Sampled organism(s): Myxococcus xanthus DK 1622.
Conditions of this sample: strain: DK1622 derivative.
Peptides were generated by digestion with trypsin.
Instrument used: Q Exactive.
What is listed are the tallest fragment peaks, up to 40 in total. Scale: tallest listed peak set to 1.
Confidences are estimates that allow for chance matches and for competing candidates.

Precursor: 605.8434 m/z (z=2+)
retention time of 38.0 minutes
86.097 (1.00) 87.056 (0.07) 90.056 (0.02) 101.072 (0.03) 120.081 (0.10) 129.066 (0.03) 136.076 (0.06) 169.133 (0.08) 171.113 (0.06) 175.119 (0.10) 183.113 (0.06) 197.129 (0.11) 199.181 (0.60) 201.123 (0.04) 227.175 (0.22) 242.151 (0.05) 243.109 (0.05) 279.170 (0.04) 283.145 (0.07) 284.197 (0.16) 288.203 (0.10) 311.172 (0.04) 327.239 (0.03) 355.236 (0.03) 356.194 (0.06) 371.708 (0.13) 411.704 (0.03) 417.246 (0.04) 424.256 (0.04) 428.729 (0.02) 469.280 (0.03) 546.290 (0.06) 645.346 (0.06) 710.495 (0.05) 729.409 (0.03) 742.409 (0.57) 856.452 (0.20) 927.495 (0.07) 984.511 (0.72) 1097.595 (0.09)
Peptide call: ILGANPVEELR (confidence 99%)
Modified residues: none
Formula: C53H91N15O17
Error: +0.4 ppm
Explained intensity: 89%
Bond coverage: 9 of 10
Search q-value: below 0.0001
Species: Myxococcus xanthus
Observed mass: 1209.672 Da
Order not shown by the fragments: P6-V7
Ions assigned: 86.097 is immonium L/I | 984.511 is y9 | 199.181 is a2 | 742.409 is y6 | 227.175 is b2 | 856.452 is y7 | 284.197 is b3 | 371.708 is y6++ | 197.129 is internal-PV | 288.203 is y2 | 175.119 is y1 | 1097.595 is y10 | 169.133 is internal-PV-CO | 927.495 is y8 | 87.056 is immonium N | 171.113 is internal-LG | 356.194 is internal-LGAN | 546.290 is y4 | 242.151 is internal-LGA | 243.109 is internal-GAN | 417.246 is y3 | 311.172 is internal-NPV | 327.239 is a4 | 129.066 is internal-GA | 355.236 is b4 | 101.072 is internal-GA-CO | 469.280 is b5 | 428.729 is y7++